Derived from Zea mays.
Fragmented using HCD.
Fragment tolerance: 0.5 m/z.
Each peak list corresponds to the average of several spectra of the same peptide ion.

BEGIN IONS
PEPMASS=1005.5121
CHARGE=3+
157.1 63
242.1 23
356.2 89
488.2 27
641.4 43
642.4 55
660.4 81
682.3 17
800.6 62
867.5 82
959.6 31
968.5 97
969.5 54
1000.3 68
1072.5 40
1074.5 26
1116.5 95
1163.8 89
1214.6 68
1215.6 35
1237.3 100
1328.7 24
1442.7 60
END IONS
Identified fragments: y8+ = 867.5; y9+ = 968.5; y11+ = 1214.6; y13+ = 1442.7; y21++ = 1163.8; y22++ = 1237.3; b19++ = 1074.5; a2+ or y1-H2O+ = 157.1; y9+ isotope = 969.5; y11+ isotope = 1215.6
Top hit: SPEEVFEALKNQTVDLVFTAHPTQSAR (0.60)